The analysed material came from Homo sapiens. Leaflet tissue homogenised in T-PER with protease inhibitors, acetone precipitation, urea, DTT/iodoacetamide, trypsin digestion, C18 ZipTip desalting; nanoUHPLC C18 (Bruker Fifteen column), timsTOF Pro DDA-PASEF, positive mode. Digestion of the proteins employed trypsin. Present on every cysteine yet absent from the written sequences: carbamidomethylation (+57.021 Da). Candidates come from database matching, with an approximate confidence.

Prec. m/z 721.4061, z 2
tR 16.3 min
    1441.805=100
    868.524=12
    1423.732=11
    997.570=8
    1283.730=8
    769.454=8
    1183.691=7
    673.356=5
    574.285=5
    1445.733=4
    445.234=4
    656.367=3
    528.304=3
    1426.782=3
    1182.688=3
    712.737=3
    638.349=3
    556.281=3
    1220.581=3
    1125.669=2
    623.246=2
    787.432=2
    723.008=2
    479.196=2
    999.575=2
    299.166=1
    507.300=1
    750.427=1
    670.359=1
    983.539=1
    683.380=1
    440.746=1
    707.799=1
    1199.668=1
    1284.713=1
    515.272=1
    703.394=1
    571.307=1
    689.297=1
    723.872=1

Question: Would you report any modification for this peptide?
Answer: No modifications to list.

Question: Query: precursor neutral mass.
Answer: (m/z − 1.00728) × 2 = 1440.798 Da.

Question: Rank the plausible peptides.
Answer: SATGKEVLQNLGPK (firm)

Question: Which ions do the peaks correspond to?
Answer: {"445.234": "b5", "528.304": "y5", "556.281": "b6-H2O", "571.307": "b11^2+", "574.285": "b6", "656.367": "y6", "673.356": "b7", "769.454": "y7", "868.524": "y8", "997.570": "y9", "1125.669": "y10", "1182.688": "y11", "1283.730": "y12", "1441.805": "precursor"}

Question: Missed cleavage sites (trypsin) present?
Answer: 1, located after K5.

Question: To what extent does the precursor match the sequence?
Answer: The calculated value is m/z 721.4041, and the resulting error is +2.8 ppm.